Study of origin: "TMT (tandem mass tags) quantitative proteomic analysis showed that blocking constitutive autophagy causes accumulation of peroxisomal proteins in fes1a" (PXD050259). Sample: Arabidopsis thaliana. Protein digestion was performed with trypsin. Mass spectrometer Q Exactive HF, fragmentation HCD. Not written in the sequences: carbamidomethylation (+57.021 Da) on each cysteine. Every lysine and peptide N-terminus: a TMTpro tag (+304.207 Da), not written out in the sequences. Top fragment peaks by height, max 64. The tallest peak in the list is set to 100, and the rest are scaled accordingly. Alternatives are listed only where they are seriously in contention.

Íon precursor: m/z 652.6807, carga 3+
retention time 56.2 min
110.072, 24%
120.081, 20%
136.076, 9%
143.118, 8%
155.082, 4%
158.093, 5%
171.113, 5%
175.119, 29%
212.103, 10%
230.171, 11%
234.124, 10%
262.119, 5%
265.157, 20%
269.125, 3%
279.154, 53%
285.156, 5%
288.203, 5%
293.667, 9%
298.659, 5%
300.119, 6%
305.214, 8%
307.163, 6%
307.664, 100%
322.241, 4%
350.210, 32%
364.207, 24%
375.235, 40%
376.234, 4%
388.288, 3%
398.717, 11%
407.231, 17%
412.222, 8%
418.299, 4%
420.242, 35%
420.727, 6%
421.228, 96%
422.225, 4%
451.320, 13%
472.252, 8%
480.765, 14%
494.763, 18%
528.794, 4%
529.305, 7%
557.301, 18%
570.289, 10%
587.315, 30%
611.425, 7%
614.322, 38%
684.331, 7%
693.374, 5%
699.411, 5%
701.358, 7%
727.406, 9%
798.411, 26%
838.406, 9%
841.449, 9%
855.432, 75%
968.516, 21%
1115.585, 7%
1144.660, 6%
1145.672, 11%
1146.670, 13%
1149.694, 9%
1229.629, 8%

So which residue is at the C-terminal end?
R (arginine).

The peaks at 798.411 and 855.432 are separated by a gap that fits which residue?
The spacing comes out at 57.021. That corresponds to glycine (G), residue mass 57.021.

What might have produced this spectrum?
#1 DHGINFIGPNPDSIR 0.99

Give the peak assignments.
y1 at 175.119, y2 at 288.203, y3 at 375.235, y5 at 587.315, y6 at 701.358, y7 at 798.411, y8 at 855.432, y9 at 968.516, y10 at 1115.585, y11 at 1229.629, b1 at 420.242, b2 at 557.301, b2++ at 279.154, b3 at 614.322, b3++ at 307.664, b4 at 727.406, b4++ at 364.207, b5 at 841.449, b5++ at 421.228, b6++ at 494.763, y1-NH3 at 158.093, y4-H2O at 472.252, y5-NH3 at 570.289, y5-H2O++ at 285.156, y6-NH3 at 684.331, y8-NH3 at 838.406, b3-H2O++ at 298.659, b5-H2O++ at 412.222, a2 at 529.305, a4 at 699.411, internal-GI-CO at 143.118, internal-GP at 155.082, internal-GI at 171.113, internal-PN at 212.103, internal-NF-CO at 234.124, internal-NF at 262.119, internal-GPN at 269.125, internal-PDS at 300.119, imm H at 110.072, imm F at 120.081, tag ion at 305.214

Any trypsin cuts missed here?
The peptide contains none.

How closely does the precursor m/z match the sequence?
The deviation from the calculated m/z of 652.6801 is +0.9 ppm.